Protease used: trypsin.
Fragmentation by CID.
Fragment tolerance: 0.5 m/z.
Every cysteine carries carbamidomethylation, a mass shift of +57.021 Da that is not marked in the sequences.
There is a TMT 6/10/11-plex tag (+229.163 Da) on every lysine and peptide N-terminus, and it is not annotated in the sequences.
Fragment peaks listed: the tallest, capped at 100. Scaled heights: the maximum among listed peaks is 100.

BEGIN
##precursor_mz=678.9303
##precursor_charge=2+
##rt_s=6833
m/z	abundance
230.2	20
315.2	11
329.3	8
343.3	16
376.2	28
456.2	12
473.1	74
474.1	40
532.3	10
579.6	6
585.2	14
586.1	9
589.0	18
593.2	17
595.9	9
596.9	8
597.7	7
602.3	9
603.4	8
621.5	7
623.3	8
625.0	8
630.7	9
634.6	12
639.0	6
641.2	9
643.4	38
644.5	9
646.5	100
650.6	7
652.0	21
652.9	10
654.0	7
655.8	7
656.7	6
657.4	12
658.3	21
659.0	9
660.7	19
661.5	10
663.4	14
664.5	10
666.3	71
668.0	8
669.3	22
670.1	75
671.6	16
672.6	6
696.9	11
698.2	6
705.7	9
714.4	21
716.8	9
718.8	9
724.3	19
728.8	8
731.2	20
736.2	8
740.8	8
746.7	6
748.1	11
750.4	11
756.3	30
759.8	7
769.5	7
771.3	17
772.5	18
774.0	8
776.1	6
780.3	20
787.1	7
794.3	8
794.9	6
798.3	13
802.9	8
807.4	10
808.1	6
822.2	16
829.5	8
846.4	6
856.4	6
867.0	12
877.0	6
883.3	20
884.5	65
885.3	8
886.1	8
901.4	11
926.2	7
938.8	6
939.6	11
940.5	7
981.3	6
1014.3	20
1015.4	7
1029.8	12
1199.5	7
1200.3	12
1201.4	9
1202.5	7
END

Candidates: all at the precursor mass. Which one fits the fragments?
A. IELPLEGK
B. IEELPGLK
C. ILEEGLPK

Answer: C

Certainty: high
Annotated peaks:
| m/z | ion |
|---|---|
| 376.2 | y1 |
| 473.1 | y2 |
| 643.4 | y4 |
| 772.5 | y5 |
| 901.4 | y6 |
| 343.3 | b1 |
| 585.2 | b3 |
| 714.4 | b4 |
| 771.3 | b5 |
| 884.5 | b6 |
| 981.3 | b7 |
| 315.2 | a1 |
| 456.2 | b2 or y2-NH3 |
| 670.1 | precursor-H2O²⁺ |
| 644.5 | y4 iso1 |
| 885.3 | b6 iso1 |